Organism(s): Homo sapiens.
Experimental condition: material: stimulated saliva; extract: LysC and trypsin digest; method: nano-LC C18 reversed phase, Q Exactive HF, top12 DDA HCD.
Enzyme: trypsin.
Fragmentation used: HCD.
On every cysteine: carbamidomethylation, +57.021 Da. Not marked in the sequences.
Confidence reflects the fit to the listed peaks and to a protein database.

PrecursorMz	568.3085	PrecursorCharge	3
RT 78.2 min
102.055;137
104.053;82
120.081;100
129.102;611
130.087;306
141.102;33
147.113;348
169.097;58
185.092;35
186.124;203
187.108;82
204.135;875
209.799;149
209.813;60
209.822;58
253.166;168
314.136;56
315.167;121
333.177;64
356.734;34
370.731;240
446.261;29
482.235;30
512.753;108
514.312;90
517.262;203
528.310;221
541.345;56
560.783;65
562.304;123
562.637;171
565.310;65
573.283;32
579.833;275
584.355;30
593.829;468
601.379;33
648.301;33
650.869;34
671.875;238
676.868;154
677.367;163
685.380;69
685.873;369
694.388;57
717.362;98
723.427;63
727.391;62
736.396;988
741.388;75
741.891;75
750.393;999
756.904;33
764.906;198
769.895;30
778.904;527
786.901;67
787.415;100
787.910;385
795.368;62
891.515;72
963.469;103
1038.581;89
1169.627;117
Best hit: LRLSNRPAFMPSEGK, probability 50%; else LRISNRPAFMPSEGK, probability 50%
Leucine and isoleucine cannot be told apart here.
Neutral mass: 1701.904 Da
Ion assignments (best match):
102.055  imm. E
104.053  imm. M
120.081  imm. F
129.102  y1-H2O
130.087  y1-NH3
141.102  int(PA-CO)
147.113  y1
169.097  int(PA)
185.092  int(PS)
186.124  y2-H2O
187.108  y2-NH3
204.135  y2
253.166  b2-NH3
314.136  int(PSE)
315.167  y3-H2O
333.177  y3
370.731  b6++
446.261  b8-NH3++
482.235  y9++
517.262  y5
528.310  b9++
562.304  precursor-H2O+++
562.637  precursor-NH3+++
584.355  b5
593.829  b10++
648.301  y6
676.868  b12-H2O++
677.367  b12-H2O++ isotope
685.873  b12++
717.362  y13++
723.427  b6-NH3
741.388  b13-H2O++
741.891  b13-H2O++ isotope
750.393  b13++
769.895  b14-H2O++
778.904  b14++
786.901  y14-NH3++
795.368  y7
891.515  b8-NH3
963.469  y9
1038.581  b9-NH3
1169.627  b10-NH3